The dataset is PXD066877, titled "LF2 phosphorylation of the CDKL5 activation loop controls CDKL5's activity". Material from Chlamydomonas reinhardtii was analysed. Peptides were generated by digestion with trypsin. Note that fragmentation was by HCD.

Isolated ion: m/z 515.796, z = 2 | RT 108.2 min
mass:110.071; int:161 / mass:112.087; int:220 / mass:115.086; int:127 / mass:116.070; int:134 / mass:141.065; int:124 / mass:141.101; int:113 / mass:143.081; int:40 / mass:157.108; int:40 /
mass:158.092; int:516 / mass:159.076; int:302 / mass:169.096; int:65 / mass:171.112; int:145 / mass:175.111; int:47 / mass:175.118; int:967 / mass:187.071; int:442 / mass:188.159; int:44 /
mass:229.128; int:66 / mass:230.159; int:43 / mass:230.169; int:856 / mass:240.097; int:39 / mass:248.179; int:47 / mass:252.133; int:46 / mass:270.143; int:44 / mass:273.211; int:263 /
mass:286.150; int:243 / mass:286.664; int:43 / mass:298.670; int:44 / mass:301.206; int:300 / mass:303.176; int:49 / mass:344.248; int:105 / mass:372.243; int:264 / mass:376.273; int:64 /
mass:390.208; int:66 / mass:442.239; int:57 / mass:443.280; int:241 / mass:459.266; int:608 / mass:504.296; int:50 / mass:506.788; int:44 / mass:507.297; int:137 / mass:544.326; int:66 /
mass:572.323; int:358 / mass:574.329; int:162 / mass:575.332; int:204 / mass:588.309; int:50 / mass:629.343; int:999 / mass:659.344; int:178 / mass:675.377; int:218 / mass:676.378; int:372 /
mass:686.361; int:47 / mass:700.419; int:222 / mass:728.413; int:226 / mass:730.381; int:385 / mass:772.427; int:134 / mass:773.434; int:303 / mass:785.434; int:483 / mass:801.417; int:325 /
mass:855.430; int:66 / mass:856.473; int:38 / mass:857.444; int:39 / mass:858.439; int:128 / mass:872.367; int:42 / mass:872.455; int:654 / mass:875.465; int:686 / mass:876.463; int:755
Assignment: (+229.16)-AAAEGVGAR
Confidence: 99%
Matched intensity: 61%
Bonds covered: 8 of 8
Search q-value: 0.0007
Source protein: Uncharacterized protein (CHLRE_02g100950v5, A0A2K3E2A8)
Protein positions: 555-563
Organism: Chlamydomonas reinhardtii
Measured neutral mass: 1029.577 Da
Ion assignments: 629.343: b5, 175.118: y1, 230.169: cleaved tag, 459.266: y5, 158.092: y1-17, 785.434: b7, 187.071: int EG, 730.381: y8, 572.323: b4, 159.076: int EG-28, 301.206: b1, 372.243: b2, 273.211: a1, 286.150: y3-17, 443.280: b3, 728.413: b6, 700.419: a6, 112.087: imm(R-17), 659.344: y7, 115.086: int AA-28, 344.248: a2, 229.128: y2-17, 544.326: a4, 442.239: y5-17, 588.309: y6, 303.176: y3, 506.788: prec-18^2+, 157.108: y1-18, 143.081: int AA, 856.473: b8